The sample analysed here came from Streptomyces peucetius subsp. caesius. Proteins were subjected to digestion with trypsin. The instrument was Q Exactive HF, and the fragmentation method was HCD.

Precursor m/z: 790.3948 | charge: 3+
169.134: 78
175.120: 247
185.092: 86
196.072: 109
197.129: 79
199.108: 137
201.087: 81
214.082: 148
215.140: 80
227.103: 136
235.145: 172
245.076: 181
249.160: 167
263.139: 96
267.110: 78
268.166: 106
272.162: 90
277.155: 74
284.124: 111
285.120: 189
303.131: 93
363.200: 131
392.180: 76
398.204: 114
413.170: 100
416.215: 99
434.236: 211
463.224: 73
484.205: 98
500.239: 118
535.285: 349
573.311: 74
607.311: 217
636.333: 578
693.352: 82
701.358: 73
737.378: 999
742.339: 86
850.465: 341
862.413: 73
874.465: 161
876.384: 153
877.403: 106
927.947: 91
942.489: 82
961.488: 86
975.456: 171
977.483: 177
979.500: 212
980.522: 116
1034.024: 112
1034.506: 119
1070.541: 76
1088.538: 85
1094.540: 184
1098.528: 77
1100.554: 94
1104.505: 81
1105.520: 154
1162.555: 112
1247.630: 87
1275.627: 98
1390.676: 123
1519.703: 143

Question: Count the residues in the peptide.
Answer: 23 amino acid residues.

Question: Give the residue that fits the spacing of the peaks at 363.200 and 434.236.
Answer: The spacing comes out at 71.036. That corresponds to alanine (A), residue mass 71.037.

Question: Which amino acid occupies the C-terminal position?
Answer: It is arginine (R).

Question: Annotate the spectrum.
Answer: 175.120 is y(1) | 363.200 is y(3) | 434.236 is y(4) | 535.285 is y(5) | 636.333 is y(6) | 737.378 is y(7) | 850.465 is y(8) | 979.500 is y(9) | 1094.540 is y(10) | 927.947 is y(17) 2+ | 977.483 is y(18) 2+ | 1034.024 is y(19) 2+ | 303.131 is b(4) | 416.215 is b(5) | 1105.520 is b(11) | 1162.555 is b(12) | 1275.627 is b(13) | 1390.676 is b(14) | 1519.703 is b(15) | 961.488 is y(9)-H2O | 214.082 is b(3)-H2O | 285.120 is b(4)-H2O | 398.204 is b(5)-H2O | 197.129 is int(LT-H2O) | 215.140 is int(LT) | 245.076 is int(DE) | 272.162 is int(SAL)

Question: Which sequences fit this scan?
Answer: GSSALVFRGDDGLDELTTTATSR
P(correct): 99%

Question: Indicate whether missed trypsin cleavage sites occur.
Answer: 1, after R8.